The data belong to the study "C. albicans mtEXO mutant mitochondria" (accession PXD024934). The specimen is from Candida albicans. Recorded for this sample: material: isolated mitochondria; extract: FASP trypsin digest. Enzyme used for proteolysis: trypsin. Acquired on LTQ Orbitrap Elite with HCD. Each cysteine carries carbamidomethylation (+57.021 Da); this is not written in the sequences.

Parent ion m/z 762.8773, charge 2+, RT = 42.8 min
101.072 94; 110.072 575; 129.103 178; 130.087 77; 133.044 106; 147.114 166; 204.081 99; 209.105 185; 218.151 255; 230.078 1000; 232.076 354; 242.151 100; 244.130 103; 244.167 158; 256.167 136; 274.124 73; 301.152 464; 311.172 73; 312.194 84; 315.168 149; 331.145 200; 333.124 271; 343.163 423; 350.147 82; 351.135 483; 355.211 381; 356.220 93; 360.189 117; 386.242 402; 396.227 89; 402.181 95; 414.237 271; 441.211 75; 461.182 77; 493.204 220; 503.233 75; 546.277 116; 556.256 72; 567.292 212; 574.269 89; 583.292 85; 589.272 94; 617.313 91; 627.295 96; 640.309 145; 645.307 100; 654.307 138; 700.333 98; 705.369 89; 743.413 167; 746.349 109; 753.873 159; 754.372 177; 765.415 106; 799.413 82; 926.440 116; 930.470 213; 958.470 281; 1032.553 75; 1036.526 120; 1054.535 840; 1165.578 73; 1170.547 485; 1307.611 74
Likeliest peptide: DNLQPGTPIPDHAK and a sodium ion in place of a proton (+21.982 Da), position not fixed by the fragments (confidence 0.90)
Source protein: Succinate dehydrogenase [ubiquinone] flavoprotein subunit, mitochondrial (SDH12, Q5A1E8) | Observed mass: 1523.740 Da
Fragment ions: y1 147.114, y2 218.151, y3 355.211, y5 589.272, y7 799.413, y10 1054.535, y13^2 705.369, b2 230.078, b3 343.163, b11 1170.547, b12 1307.611, b12^2 654.307, y1-H2O 129.103, y1-NH3 130.087, y10-H2O 1036.526, y11-NH3 1165.578, y11-NH3^2 583.292, b12-H2O^2 645.307, a3 315.168, precursor-H2O^2 753.873, precursor-NH3^2 754.372, int(HA) 209.105, int(LQ) 242.151, int(TPI) 312.194, int(LQPG) 396.227, immonium Q 101.072, immonium H 110.072